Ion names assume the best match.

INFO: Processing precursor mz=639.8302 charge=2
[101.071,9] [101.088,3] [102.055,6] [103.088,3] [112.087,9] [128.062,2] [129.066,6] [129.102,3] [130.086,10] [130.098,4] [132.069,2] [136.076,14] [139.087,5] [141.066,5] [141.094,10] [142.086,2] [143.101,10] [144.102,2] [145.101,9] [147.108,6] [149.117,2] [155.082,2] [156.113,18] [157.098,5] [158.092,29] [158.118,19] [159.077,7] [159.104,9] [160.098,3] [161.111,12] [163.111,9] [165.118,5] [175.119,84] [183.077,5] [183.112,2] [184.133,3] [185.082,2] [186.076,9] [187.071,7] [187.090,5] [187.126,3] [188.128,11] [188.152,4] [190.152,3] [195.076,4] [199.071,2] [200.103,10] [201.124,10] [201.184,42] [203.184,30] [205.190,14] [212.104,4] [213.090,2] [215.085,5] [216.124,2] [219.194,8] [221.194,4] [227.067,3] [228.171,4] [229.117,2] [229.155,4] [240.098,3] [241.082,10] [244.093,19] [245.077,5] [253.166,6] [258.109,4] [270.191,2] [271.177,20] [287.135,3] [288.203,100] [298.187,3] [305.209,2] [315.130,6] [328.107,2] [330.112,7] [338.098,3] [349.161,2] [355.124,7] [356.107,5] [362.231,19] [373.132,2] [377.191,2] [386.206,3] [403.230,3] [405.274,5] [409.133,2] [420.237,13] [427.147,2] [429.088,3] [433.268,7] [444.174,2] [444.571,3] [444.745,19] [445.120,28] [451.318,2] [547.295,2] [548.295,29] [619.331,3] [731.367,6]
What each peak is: 101.071 -> immonium Q; 102.055 -> immonium E; 112.087 -> immonium R-NH3; 158.092 -> y1-NH3+; 175.119 -> y1+; 258.109 -> internal-ADA; 270.191 -> y2-H2O+; 271.177 -> y2-NH3+; 288.203 -> y2+; 305.209 -> tag ion; 315.130 -> internal-DAQ; 355.124 -> internal-QED-H2O; 362.231 -> b1+; 373.132 -> internal-QED; 386.206 -> y3-NH3+; 403.230 -> y3+; 405.274 -> a2+; 433.268 -> b2+; 444.174 -> internal-DAQE; 548.295 -> b3+; 619.331 -> b4+; 731.367 -> y6+
Peptide call: (+304.21)-GADAQEDLR
Estimated probability: 99%
Calculated monoisotopic mass: 1277.6518 Da; Precursor error: -4.7 ppm; Matched intensity: 40%; Cleavages seen: 7 of 8; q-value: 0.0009; Protein match: Protein kinase C and casein kinase substrate in neurons protein 1 (Pacsin1, Q9Z0W5); Residues: 274-282; Precursor neutral mass: 1277.646 Da

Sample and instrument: The analysed material came from Rattus rattus. Conditions of this sample: material: INS-1E insulinoma cells; strain: INS-1E. Proteins were subjected to digestion with trypsin. These are HCD spectra acquired on LTQ Orbitrap Velos.